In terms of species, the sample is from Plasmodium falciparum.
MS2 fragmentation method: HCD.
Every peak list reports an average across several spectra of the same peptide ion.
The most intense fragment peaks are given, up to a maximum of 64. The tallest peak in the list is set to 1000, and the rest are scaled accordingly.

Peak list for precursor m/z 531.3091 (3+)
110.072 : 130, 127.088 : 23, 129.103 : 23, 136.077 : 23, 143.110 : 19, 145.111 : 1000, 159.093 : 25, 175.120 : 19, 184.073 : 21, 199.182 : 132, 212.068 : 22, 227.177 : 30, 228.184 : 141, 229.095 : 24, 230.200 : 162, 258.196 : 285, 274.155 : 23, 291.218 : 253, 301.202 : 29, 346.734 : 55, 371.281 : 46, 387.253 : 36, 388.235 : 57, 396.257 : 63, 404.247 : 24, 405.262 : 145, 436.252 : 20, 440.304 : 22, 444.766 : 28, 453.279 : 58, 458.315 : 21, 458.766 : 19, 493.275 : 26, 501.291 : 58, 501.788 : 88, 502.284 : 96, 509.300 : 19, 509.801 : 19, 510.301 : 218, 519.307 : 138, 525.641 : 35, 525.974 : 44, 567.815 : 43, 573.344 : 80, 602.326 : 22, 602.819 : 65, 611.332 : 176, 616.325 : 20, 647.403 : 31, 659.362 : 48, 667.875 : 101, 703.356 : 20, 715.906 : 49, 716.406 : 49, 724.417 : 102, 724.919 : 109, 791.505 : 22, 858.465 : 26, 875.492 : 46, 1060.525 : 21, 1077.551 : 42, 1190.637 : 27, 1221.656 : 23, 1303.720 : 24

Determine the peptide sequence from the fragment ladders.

The precursor sits at m/z 531.3091 with charge 3+, so the neutral mass is 1590.905 Da.

y ions: C-terminus first, starting mass water plus a proton (19.018):
y1 291.218: +272.200 = K(+144.10)
y2 405.262: +114.044 = N
y3 519.307: +114.045 = N
y4 791.505: +272.198 = K(+144.10)
y? 1221.656: +430.151 = a stretch of undetermined residues
End of the y ladder to MH+: 370.26 = maybe L/I + L/I, after taking off the terminal +144.10

Here is the b series, read from the N-terminus and starting from a proton (1.007):
b1 258.196: +257.189 = L/I with the terminal +144.10
b2 371.281: +113.085 = L/I
b3 458.315: +87.034 = S
b4 573.344: +115.029 = D

The complement of y 791.505 lies 228.07 from b 573.344: maybe N + N

These steps get as far as (itraq4)-LLSD[gap 228.07]K(itraq4)NNK(itraq4), leaving the gaps open. Each L may be isoleucine.

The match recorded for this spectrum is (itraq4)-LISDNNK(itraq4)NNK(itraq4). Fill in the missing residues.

Gap 228.07 -> NN (228.086)
The whole peptide comes to 1590.905 Da, against 1590.905 measured.

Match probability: 0.99
Peak assignments: 145.111 [intact tag]; 229.095 [NN internal]; 230.200 [a1]; 258.196 [b1]; 291.218 [y1]; 371.281 [b2]; 387.253 [y2-H2O]; 388.235 [y2-NH3]; 396.257 [y4++]; 405.262 [y2]; 440.304 [b3-H2O]; 444.766 [y5-NH3++]; 453.279 [y5++]; 458.315 [b3]; 501.291 [y3-H2O]; 501.788 [y6-NH3++]; 502.284 [y3-NH3]; 510.301 [y6++]; 519.307 [y3]; 525.641 [p-NH3+++]; 525.974 [p-NH3+++ isotope]; 567.815 [y7++]; 573.344 [b4]; 602.326 [y8-H2O++]; 602.819 [y8-NH3++]; 611.332 [y8++]; 616.325 [DNNK(itraq4) internal]; 659.362 [y9-NH3++]; 667.875 [y9++]; 791.505 [y4]; 1221.656 [y8]